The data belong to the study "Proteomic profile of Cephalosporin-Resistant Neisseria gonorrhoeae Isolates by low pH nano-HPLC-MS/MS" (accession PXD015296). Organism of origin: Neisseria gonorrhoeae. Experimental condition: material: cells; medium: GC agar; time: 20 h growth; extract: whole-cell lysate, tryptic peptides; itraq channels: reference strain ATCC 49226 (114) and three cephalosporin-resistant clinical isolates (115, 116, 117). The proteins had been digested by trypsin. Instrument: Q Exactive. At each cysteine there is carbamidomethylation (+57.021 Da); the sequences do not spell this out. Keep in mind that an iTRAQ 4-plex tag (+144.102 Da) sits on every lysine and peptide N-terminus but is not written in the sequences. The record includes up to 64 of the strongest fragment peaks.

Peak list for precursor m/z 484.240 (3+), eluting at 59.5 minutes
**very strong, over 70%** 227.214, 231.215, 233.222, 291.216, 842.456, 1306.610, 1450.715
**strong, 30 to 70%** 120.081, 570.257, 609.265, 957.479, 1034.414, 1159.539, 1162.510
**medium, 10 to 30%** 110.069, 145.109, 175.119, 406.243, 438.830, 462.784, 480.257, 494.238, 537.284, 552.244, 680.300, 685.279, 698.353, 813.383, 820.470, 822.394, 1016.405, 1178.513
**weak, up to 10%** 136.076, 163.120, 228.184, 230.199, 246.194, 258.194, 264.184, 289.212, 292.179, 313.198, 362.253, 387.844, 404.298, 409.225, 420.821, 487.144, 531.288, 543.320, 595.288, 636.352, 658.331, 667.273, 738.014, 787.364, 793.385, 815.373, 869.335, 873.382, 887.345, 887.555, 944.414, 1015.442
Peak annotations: no assignments
Interpretation: unidentified
Observed mass: 1449.698 Da